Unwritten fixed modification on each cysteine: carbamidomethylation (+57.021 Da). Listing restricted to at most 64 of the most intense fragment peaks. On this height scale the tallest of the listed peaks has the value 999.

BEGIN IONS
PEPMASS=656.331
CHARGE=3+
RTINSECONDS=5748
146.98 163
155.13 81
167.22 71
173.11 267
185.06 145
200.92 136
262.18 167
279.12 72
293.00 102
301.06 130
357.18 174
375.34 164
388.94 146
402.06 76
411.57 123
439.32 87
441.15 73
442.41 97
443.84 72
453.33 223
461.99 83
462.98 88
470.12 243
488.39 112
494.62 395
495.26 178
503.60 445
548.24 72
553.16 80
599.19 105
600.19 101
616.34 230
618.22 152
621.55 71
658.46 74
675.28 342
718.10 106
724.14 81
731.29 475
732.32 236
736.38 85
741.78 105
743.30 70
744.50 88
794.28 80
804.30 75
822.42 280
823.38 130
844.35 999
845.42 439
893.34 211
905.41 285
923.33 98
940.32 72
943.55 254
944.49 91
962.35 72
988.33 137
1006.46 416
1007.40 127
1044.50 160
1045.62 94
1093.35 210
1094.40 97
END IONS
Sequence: HYTTDGFTTVLDQLIDK (0.99)
PTMs: none; Monoisotopic mass: 1965.9684 Da; Backbone bonds with an ion: 13 of 16; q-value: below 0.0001; Protein match: Electron transfer flavoprotein FAD-binding domain protein (etfA, D6GU06); Location: 73-89; Precursor neutral mass: 1965.971 Da; Residues whose order the peaks leave open: H1-Y2, T4-D5, G6-F7
Assignments:
146.98 y1
262.18 y2
301.06 b2
357.18 y3-H2O
375.34 y3
402.06 b3
411.57 b7 2+
453.33 b8-H2O 2+
488.39 y4
503.60 b9-H2O 2+ or b4
616.34 y5
618.22 b5
675.28 b6 or y12 2+
731.29 y6
732.32 y6 M+1
794.28 a7
804.30 b7-H2O
822.42 b7
823.38 b7 M+1
844.35 y7
845.42 y7 M+1
905.41 b8-H2O
923.33 b8
943.55 y8
944.49 y8 M+1
1006.46 b9-H2O
1007.40 b9-H2O M+1
1044.50 y9
1045.62 y9 M+1

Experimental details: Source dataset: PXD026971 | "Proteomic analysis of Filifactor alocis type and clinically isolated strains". The analysed material came from Filifactor alocis. Sample conditions: material: cells; medium: fastidious anaerobe agar; time: 3 days; extract: tryptic digest (PreOmics iST). The digest was prepared with trypsin. Which instrument and fragmentation? Orbitrap Fusion and HCD. MS2 resolution: low (0.5 m/z tolerance).